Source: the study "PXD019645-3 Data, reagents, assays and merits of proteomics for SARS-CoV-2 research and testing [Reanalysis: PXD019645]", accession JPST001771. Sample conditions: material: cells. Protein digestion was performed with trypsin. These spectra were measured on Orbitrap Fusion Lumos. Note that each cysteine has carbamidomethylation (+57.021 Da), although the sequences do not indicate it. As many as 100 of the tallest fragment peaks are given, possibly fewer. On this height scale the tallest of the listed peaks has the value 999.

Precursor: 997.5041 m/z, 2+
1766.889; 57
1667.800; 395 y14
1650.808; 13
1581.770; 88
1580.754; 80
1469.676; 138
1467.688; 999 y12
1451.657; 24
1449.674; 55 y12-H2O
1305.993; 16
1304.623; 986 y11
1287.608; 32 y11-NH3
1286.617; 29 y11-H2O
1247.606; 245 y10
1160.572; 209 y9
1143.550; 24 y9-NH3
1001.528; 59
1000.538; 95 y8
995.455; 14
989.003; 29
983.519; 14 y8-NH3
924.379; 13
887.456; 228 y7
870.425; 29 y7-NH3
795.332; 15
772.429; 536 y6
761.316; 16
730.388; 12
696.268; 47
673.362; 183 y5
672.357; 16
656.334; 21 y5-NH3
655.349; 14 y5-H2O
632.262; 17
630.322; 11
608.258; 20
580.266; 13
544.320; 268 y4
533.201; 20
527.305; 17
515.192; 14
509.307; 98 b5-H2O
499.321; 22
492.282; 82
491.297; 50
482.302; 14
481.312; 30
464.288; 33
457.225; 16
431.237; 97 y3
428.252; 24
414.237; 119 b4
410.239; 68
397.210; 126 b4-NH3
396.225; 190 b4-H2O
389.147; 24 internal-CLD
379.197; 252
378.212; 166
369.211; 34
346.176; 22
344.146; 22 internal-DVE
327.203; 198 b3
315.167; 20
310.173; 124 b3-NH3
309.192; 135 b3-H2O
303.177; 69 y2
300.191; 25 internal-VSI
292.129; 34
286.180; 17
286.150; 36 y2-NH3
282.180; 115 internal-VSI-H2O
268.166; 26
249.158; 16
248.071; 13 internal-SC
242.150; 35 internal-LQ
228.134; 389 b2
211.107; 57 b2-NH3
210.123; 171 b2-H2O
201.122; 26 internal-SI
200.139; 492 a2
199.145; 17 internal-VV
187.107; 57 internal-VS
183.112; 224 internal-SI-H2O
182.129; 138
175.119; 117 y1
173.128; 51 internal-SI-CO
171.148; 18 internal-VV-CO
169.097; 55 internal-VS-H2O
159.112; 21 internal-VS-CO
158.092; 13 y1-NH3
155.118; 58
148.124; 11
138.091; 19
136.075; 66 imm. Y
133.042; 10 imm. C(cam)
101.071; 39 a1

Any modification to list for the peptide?
Modifications to report: none.

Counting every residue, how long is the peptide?
It has 17 residues.

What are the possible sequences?
QVVSIYGSCLDVELQQR, probability 99%

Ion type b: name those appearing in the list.
b2, b3 and b4.

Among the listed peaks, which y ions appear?
y1, y2, y3, y4, y5, y6, y7, y8, y9, y10, y11, y12 and y14.

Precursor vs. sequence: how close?
The deviation from the calculated m/z of 997.5042 is -0.1 ppm.